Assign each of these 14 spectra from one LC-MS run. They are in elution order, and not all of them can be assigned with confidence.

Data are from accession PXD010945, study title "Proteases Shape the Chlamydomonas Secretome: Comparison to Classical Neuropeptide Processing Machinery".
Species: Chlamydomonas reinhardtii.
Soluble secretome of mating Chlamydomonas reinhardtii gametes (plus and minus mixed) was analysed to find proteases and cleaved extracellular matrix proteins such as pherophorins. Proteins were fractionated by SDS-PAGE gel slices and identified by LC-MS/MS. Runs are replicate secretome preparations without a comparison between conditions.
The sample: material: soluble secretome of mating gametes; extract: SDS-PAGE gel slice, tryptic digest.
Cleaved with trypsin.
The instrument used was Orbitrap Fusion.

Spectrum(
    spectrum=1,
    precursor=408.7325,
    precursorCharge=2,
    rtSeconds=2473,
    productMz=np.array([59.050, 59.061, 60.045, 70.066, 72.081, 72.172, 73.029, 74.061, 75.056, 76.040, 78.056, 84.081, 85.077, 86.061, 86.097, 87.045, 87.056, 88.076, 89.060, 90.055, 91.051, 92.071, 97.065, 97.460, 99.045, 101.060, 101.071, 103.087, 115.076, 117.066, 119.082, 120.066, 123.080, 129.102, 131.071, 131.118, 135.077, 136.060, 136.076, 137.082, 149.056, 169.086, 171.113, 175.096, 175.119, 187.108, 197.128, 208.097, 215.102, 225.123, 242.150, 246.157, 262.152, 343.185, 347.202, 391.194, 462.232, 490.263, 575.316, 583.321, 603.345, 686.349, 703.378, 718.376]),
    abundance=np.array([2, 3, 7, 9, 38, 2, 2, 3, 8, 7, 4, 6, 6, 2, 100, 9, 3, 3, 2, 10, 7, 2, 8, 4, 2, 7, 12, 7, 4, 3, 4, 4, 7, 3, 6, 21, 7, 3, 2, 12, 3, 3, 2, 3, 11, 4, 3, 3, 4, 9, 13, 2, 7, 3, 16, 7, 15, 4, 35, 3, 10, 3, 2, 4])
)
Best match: LQIDTAR
How sure: 95%
Elemental formula: C34H61N11O12
Precursor error: +0.4 ppm
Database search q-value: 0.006
Residues the ladder does not order: none
Matched peaks: 74.061 immonium T; 86.097 immonium L/I; 101.071 immonium Q; 175.119 y1; 225.123 b2-NH3; 242.150 b2; 246.157 y2; 343.185 y6-H2O 2+; 347.202 y3; 462.232 y4; 575.316 y5; 686.349 y6-NH3; 703.378 y6
Further peaks fit a co-eluting peptide: VDLVESR [z=2] - 215.102 b2; 262.152 y2; 391.194 y3; 490.263 y4; 603.345 y5; 718.376 y6

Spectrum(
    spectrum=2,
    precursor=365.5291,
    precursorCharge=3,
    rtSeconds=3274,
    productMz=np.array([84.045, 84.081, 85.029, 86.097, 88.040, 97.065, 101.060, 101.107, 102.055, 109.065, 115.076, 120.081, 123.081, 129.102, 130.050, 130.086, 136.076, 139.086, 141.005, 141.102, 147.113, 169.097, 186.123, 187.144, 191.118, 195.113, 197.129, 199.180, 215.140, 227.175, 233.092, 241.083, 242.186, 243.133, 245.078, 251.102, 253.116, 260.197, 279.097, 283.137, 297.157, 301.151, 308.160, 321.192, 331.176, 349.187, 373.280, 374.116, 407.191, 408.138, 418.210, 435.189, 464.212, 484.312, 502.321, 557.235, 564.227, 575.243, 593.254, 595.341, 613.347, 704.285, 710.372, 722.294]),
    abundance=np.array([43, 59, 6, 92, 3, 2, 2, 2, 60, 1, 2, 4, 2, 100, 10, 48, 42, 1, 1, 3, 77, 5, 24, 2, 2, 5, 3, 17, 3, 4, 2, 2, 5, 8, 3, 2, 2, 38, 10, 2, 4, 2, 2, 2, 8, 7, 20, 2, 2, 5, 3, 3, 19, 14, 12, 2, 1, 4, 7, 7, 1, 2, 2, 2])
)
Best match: unknown

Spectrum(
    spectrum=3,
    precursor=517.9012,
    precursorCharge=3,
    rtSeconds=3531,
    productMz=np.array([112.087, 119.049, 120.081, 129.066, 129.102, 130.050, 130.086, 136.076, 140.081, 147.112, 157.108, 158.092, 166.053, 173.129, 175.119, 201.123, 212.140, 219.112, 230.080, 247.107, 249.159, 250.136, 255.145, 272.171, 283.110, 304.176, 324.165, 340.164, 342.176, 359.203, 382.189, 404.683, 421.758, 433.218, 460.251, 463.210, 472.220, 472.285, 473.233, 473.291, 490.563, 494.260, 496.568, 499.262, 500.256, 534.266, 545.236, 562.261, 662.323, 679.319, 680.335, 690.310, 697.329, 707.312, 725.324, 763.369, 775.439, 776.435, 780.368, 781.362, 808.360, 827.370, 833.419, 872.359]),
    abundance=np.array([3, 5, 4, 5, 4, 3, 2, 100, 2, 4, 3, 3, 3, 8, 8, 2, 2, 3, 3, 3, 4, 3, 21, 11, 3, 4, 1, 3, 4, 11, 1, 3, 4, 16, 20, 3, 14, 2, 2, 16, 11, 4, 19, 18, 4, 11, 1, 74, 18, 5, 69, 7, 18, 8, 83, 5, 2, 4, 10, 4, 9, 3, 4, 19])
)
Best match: RFEEYM[Oxidation]YGTSPR
How sure: 99%
Elemental formula: C68H98N18O22S
Precursor error: -0.4 ppm
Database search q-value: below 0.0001
Residues the ladder does not order: R1-F2, Y7-G8
Matched peaks: 112.087 immonium R-NH3; 120.081 immonium F; 136.076 immonium Y; 157.108 y1-H2O; 158.092 y1-NH3; 175.119 y1; 250.136 y5-H2O 2+; 255.145 y2-NH3; 272.171 y2; 304.176 b2; 342.176 y3-NH3; 359.203 y3; 433.218 b3; 460.251 y4; 496.568 precursor-CH4SO 3+; 499.262 y5-H2O; 534.266 a4; 545.236 b4-NH3; 562.261 b4; 662.323 y6-H2O; 680.335 y6; 697.329 a5; 707.312 b5-H2O; 725.324 b5; 763.369 y7-CH4SO; 808.360 b6-CH4SO; 827.370 y7; 872.359 b6

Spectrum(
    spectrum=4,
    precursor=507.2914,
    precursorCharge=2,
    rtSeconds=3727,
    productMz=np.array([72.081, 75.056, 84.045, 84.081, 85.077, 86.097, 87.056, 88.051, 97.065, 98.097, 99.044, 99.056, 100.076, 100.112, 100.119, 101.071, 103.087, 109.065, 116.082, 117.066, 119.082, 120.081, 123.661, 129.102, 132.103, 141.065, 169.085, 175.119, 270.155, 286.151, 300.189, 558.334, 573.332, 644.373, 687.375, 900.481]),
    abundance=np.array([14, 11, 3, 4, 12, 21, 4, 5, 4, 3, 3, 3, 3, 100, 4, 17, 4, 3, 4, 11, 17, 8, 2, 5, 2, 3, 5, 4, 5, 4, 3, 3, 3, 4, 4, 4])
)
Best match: no reliable match

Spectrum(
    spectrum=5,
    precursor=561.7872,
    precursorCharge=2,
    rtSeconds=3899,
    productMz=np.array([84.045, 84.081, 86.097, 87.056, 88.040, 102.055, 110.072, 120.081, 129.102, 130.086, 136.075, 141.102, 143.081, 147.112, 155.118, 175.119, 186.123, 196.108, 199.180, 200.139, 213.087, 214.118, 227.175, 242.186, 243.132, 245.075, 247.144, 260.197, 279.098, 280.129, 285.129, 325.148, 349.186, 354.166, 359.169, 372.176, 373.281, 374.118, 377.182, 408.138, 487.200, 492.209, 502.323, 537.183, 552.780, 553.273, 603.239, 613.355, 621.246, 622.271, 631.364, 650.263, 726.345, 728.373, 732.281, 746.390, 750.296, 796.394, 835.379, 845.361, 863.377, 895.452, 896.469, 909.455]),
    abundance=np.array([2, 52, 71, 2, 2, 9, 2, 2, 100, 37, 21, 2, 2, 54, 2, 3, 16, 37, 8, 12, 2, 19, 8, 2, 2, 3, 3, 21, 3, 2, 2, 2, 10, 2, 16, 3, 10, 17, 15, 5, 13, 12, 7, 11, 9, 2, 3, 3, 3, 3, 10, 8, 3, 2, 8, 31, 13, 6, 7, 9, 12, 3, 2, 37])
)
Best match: none found

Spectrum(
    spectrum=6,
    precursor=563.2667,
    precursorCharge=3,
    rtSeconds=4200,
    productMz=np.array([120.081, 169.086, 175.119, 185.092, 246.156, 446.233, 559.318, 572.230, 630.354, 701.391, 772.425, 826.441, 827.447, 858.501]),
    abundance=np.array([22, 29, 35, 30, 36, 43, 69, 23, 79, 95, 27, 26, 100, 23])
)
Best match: NEQEAQDTAAALAEAR
How sure: 99%
Elemental formula: C67H110N22O29
Precursor error: -1.6 ppm
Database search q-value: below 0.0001
Residues the ladder does not order: N1-A5, Q6-T8, A13-E14
Matched peaks: 175.119 y1; 246.156 y2; 446.233 y4; 559.318 y5; 572.230 b5; 630.354 y6; 701.391 y7; 772.425 y8

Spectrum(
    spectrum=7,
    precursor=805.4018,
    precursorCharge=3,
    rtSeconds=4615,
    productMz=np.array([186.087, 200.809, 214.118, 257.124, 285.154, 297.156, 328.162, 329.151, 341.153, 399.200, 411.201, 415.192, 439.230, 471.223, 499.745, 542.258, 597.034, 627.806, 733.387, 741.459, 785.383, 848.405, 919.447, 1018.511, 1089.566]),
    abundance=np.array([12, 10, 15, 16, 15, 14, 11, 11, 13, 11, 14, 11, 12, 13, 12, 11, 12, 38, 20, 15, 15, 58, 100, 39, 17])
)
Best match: unidentified

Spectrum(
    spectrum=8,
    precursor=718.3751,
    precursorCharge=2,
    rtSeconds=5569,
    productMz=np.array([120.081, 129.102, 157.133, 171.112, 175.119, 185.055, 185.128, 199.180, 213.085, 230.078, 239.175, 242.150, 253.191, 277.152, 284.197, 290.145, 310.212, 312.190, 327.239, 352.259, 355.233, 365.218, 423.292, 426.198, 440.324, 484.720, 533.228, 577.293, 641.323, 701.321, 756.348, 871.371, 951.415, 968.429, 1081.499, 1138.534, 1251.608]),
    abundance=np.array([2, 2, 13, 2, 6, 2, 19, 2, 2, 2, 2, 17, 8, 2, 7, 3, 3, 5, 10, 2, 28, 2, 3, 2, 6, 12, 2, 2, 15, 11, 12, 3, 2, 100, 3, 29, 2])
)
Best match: no confident match

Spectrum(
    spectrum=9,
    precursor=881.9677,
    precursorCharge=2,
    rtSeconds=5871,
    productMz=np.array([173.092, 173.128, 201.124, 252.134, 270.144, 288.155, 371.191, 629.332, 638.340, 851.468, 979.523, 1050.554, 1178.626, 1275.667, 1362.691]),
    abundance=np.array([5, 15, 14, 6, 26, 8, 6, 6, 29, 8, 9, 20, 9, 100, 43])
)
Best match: VTSISPGAAQTEFSLVR
How sure: 99%
Elemental formula: C77H127N21O26
Precursor error: -3.0 ppm
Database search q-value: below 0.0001
Residues the ladder does not order: V1-T2, G7-A8, T11-R17
Matched peaks: 173.128 a2; 201.124 b2; 270.144 b3-H2O; 288.155 b3; 629.332 y12-H2O 2+; 638.340 y12 2+; 851.468 y7; 979.523 y8; 1050.554 y9; 1178.626 y11; 1275.667 y12; 1362.691 y13

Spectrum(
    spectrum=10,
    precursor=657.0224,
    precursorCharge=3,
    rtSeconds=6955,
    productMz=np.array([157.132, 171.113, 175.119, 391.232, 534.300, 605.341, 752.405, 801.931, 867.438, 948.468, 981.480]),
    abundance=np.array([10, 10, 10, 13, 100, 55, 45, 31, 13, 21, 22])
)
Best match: LGVPPPVSIQNDFAPVYR
How sure: 90%
Elemental formula: C92H141N23O25
Precursor error: -0.8 ppm
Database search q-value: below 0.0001
Residues the ladder does not order: L1-G2, V3-Q10, P15-Y17
Matched peaks: 171.113 b2; 175.119 y1; 391.232 internal-VPPP; 534.300 y4; 605.341 y5; 752.405 y6; 867.438 y7; 981.480 y8

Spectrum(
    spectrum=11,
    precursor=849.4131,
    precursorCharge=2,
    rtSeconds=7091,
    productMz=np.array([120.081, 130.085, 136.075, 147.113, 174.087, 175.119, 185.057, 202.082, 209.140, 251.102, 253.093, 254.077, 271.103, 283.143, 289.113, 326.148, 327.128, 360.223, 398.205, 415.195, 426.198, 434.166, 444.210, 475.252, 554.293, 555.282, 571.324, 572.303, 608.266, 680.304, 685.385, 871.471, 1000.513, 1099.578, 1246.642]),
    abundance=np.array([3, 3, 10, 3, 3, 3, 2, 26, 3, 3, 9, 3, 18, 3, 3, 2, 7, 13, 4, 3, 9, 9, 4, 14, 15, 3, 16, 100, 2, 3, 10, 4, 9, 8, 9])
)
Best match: no peptide assigned

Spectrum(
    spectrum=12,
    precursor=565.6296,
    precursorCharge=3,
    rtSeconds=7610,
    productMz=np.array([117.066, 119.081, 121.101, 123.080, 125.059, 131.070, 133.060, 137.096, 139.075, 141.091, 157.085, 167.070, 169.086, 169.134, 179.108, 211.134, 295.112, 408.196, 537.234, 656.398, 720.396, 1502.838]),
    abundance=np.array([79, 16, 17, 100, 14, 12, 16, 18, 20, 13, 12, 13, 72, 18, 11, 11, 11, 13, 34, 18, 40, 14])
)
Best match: M[Oxidation]FLELEPVDIVM[Oxidation]VK
How sure: 90%
Elemental formula: C77H127N15O23S2
Precursor error: -0.1 ppm
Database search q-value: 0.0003
Residues the ladder does not order: M1-F2, L5-V8, D9-K14
Matched peaks: 295.112 b2; 408.196 b3; 537.234 b4; 656.398 y6-CH4SO; 720.396 y6

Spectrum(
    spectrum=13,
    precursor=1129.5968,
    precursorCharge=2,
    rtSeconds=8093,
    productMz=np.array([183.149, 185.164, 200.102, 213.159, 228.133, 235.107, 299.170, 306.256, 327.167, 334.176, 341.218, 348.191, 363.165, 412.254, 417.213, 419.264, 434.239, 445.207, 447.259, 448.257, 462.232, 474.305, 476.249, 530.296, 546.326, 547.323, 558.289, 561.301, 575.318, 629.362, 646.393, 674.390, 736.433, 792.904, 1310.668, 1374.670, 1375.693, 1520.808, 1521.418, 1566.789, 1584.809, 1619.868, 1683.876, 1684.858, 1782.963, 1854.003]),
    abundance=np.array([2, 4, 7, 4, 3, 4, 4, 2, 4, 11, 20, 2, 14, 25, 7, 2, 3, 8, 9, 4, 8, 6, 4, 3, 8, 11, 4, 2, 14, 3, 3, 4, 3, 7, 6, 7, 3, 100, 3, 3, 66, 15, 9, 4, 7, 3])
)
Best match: LVQAYVPLSEM[Oxidation]FQYVSVLR
How sure: 90%
Elemental formula: C105H164N24O29S
Precursor error: -1.2 ppm
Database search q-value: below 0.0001
Residues the ladder does not order: L1-V2, P7-L8, S9-Q13, Y14-V15, S16-R19
Matched peaks: 185.164 a2; 213.159 b2; 299.170 internal-VQA; 334.176 internal-AYV; 341.218 b3; 363.165 internal-QAY; 412.254 b4; 462.232 internal-VQAY; 474.305 y4; 547.323 a5; 558.289 b5-NH3; 575.318 b5; 646.393 a6; 674.390 b6; 736.433 y6; 792.904 y13 2+; 1310.668 y11-CH4SO; 1374.670 y11; 1520.808 y13-CH4SO; 1566.789 y13-H2O; 1584.809 y13; 1619.868 y14-CH4SO; 1683.876 y14

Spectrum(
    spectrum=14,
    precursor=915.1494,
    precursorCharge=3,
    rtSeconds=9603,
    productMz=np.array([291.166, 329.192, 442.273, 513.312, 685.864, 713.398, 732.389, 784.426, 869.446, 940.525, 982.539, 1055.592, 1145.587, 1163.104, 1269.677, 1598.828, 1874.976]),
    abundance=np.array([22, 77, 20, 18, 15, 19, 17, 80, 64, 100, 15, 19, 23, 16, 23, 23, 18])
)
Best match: LAEEIRPFVVDTVEYLHEALQSGK
How sure: 90%
Elemental formula: C124H195N31O39
Precursor error: +1.3 ppm
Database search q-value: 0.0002
Residues the ladder does not order: L1-V9, V10-D11, V13-E14, E18-L20, S22-K24
Matched peaks: 291.166 y3; 685.864 b12 2+; 732.389 y7; 869.446 y8; 982.539 y9; 1055.592 b9; 1145.587 y10; 1163.104 b20 2+; 1269.677 b11; 1598.828 b14; 1874.976 b16